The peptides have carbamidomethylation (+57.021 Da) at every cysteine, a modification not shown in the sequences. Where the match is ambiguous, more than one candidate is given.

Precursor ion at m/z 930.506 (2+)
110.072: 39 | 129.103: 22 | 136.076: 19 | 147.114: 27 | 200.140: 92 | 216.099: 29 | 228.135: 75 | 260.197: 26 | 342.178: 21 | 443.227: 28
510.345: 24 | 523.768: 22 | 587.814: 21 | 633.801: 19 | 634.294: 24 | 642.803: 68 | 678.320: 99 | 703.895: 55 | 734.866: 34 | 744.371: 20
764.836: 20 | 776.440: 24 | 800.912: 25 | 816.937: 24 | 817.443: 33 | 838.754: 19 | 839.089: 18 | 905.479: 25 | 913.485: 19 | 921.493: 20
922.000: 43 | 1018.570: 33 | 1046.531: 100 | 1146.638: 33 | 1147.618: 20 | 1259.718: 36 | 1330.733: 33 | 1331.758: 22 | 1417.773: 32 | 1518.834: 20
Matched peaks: 147.114 -> y1 +K; 260.197 -> y2 +I; 510.345 -> y4 +HL; 776.440 -> y6 +HE; 905.479 -> y7 +E; 1018.570 -> y8 +L; 1146.638 -> y9 +Q; 1259.718 -> y10 +L; 1330.733 -> y11 +A; 1417.773 -> y12 +S; 1518.834 -> y13 +T; 816.937 -> y14(2+) +N; 228.135 -> b2 +NL; 342.178 -> b3 +N; 443.227 -> b4 +T; 744.371 -> b13(2+); 800.912 -> b14(2+) +L; 129.103 -> y1-H2O; 200.140 -> a2; 921.493 -> p-H2O(2+); 922.000 -> p-NH3(2+); 216.099 -> internal NT; 110.072 -> immonium H; 817.443 -> y14(2+) 13C
Candidate: NLNTSALQLEHEHLIK - firm, 99%
Calculated mass: 1858.9901 Da; Explained intensity: 58%; From protein: Thyroid receptor-interacting protein 11 (TRIP11, Q15643); Position in protein: 751-766; Organism: Homo sapiens; Precursor neutral mass: 1858.997 Da; Residues the ladder does not order: N1-L2, H11-E12

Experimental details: The sample under study is from Homo sapiens. Sample details: material: cells; extract: HLA class I bound peptides (immunoprecipitation); fraction: SCX fraction 3. Which fragmentation method? HCD.